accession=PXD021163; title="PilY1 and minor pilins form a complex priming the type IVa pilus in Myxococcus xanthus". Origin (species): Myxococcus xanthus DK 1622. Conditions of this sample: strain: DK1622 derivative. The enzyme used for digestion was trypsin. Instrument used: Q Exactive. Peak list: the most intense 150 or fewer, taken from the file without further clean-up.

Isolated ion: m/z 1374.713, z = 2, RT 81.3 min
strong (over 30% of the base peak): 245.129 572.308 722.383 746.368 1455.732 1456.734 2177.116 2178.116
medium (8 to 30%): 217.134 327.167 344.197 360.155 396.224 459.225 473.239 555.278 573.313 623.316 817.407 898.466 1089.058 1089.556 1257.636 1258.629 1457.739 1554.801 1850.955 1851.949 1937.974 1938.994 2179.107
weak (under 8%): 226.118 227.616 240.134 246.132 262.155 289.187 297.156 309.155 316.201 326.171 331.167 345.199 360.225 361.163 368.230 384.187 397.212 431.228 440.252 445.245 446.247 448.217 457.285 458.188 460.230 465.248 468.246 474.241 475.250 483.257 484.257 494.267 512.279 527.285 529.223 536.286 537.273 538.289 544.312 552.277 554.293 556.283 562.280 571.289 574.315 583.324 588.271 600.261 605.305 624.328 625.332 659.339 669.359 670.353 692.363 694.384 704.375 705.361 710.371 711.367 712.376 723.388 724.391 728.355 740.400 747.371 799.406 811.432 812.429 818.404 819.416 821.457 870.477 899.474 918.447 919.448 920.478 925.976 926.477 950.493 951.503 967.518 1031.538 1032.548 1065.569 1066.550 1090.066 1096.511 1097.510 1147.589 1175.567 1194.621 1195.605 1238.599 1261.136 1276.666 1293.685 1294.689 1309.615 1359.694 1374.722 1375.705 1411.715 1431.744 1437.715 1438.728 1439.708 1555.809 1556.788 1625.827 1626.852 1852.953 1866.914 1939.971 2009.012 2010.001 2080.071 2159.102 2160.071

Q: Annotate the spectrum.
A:
289.187  y3
360.225  y4
475.250  y5
562.280  y6
746.368  y8
817.407  y9
918.447  y10
1031.538  y11
1257.636  y13
1455.732  y15
1554.801  y16
1625.827  y17
1850.955  y19
925.976  y19^2+
1937.974  y20
2009.012  y21
2080.071  y22
2177.116  y23
1089.058  y23^2+
326.171  b3
473.239  b4
572.308  b5
669.359  b6
740.400  b7
811.432  b8
898.466  b9
1194.621  b12
1293.685  b13
728.355  y8-18
799.406  y9-18
1437.715  y15-18
2159.102  y23-18
2160.071  y23-17
554.293  b5-18
722.383  b7-18
1276.666  b13-17
445.245  a4
544.312  a5
870.477  a9
217.134  internal PF-28
226.118  internal PQ
240.134  internal PAA
245.129  internal PF
297.156  internal PQA
327.167  internal PAAS
344.197  internal PFV
360.155  internal DPF
384.187  internal ASPQ
396.224  internal PQAV
458.188  internal PSSDA
459.225  internal DPFV
529.223  internal PSSDAA
538.289  internal PTPEL
552.277  internal PAASPQ
583.324  internal PFVPAA
246.132  internal PF isotope
345.199  internal PFV isotope
446.247  a4 isotope
460.230  internal DPFV isotope
474.241  b4 isotope
573.313  b5 isotope
574.315  b5 2nd isotope
723.388  b7-18 isotope
724.391  b7-18 2nd isotope
747.371  y8 isotope
812.429  b8 isotope
818.404  y9 isotope
899.474  b9 isotope
919.448  y10 isotope
926.477  y19^2+ isotope
1032.548  y11 isotope
1089.556  y23^2+ isotope
1090.066  y23^2+ 2nd isotope
1258.629  y13 isotope
1294.689  b13 isotope
1438.728  y15-18 isotope
1456.734  y15 isotope
1457.739  y15 2nd isotope
1555.809  y16 isotope
1851.949  y19 isotope
1852.953  y19 2nd isotope
2010.001  y21 isotope
2178.116  y23 isotope
2179.107  y23 2nd isotope

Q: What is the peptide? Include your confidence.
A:
- LDPFVPAASPQAVPTPELTAPSSDAAAK - 99%

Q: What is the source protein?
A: Retron Mx162 reverse transcriptase (P23072), residues 5 to 32.

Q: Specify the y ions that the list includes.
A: y3, y4, y5, y6, y8, y9, y10, y11, y13, y15, y16, y17, y19, y20, y21, y22 and y23.